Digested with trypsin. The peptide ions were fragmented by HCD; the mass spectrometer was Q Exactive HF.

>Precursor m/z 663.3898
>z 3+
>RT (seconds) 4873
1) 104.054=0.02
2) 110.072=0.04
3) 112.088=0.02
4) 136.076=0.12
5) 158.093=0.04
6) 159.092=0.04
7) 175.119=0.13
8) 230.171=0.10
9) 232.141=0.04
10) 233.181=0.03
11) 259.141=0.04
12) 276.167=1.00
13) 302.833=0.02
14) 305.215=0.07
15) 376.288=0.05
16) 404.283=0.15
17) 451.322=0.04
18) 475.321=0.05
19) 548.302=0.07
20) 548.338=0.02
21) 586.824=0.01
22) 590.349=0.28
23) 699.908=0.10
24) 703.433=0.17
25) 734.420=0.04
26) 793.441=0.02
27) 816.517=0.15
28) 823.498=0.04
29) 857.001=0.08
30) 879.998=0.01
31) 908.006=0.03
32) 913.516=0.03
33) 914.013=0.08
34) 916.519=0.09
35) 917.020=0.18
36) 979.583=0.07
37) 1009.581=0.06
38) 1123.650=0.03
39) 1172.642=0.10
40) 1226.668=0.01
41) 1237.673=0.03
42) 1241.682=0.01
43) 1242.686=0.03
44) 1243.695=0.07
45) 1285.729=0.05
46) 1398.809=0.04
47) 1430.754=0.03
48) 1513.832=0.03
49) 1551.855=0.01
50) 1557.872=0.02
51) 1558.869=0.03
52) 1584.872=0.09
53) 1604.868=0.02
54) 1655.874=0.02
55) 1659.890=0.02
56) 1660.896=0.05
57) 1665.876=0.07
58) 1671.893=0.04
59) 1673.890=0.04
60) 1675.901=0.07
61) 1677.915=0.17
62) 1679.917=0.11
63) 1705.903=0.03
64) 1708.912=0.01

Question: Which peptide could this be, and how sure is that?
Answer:
#1 [TMTpro]-VADLLYWK[TMTpro]DTR 99%

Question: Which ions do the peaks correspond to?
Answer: y1 175.119; y2 276.167; y4 823.498; y5 1009.581; y6 1172.642; y6^2+ 586.824; y7 1285.729; y8 1398.809; y8^2+ 699.908; y9 1513.832; y10 1584.872; b1 404.283; b2 475.321; b3 590.349; b4 703.433; b5 816.517; b6 979.583; b9^2+ 857.001; y1-NH3 158.093; y2-NH3 259.141; a1 376.288; int. K[TMTpro]D 548.338; int. WK[TMTpro]D 734.420; R-NH3 immonium 112.088; Y immonium 136.076; W immonium 159.092; whole tag 305.215